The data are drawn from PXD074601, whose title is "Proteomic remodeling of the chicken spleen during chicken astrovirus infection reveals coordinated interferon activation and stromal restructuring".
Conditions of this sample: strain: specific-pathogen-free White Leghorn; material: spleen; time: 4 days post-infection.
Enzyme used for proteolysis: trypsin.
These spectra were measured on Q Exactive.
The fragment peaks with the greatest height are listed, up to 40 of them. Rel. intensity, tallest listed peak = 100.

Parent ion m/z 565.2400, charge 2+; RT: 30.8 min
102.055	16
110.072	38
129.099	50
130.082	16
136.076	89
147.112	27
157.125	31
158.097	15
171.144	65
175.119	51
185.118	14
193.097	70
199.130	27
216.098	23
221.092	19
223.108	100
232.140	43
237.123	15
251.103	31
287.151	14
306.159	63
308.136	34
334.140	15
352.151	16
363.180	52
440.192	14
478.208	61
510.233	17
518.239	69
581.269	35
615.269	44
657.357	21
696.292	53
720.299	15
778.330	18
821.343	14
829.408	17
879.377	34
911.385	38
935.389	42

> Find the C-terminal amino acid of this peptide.
Arginine, symbol R.

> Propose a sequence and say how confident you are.
SYTYHN[+0.9840]GMR
Reliability: high, 99%

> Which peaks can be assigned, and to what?
175.119 [y1] | 306.159 [y2] | 363.180 [y3] | 478.208 [y4] | 615.269 [y5] | 308.136 [y5 2+] | 778.330 [y6] | 879.377 [y7] | 440.192 [y7 2+] | 251.103 [b2] | 352.151 [b3] | 334.140 [b3-H2O] | 223.108 [a2] | 110.072 [imm(H)] | 136.076 [imm(Y)]

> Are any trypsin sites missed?
None present.

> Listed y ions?
y1, y2, y3, y4, y5, y6 and y7.

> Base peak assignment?
The ion a2 gives the peak at m/z 223.108; it corresponds to the first 2 residues (SY), charge 1+, minus CO.

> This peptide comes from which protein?
Fibrinogen gamma chain (O93568), residues 329 to 337 (other genes whose proteins hold it: 1).